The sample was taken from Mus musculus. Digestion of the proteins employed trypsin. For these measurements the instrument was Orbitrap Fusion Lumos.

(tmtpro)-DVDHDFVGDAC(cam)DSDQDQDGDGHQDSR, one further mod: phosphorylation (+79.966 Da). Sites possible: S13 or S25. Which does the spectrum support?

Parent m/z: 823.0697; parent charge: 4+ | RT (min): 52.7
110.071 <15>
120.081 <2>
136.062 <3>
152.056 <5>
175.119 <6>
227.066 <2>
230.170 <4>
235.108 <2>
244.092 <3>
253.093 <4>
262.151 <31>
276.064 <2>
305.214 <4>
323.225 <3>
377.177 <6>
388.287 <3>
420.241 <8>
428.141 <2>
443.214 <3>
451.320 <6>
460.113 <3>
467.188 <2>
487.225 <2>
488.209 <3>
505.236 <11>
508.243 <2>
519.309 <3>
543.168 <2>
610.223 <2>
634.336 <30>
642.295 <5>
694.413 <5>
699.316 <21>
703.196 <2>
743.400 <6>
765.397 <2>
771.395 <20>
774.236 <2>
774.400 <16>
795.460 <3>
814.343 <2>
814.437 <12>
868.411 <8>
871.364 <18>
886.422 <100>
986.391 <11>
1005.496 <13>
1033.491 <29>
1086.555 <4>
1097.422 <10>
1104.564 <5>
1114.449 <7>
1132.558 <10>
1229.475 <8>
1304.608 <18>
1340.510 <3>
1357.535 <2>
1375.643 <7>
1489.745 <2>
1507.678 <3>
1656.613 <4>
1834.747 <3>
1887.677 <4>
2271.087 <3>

Placement on S13 fits y2 at 262.151, y6 at 699.316 and y8 at 871.364; placement on S25 does not. The modified residue is S13: (tmtpro)-DVDHDFVGDAC(cam)DS(ph)DQDQDGDGHQDSR.

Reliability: firm
Fragment assignments:
mz,ion
110.07,immonium H
120.08,immonium F
175.12,y1
244.09,DQ internal
253.09,DH internal
262.15,y2
276.06,C(cam)D internal
305.21,whole tag
377.18,y3
420.24,b1
467.19,VDHD internal
487.23,y4-H2O
488.21,y4-NH3
505.24,y4
508.24,b6-H2O^2+
519.31,b2
634.34,b3
642.30,y5
699.32,y6
743.40,a4
771.40,b4
814.34,y7
868.41,b5-H2O
871.36,y8
886.42,b5
986.39,y9
1005.50,a6
1033.49,b6
1097.42,y10-NH3
1104.56,a7
1114.45,y10
1132.56,b7
1229.48,y11
1304.61,b9
1340.51,y12-NH3
1357.54,y12
1375.64,b10
1656.61,y15-H3PO4
1834.75,b14-H3PO4
1887.68,y17-H3PO4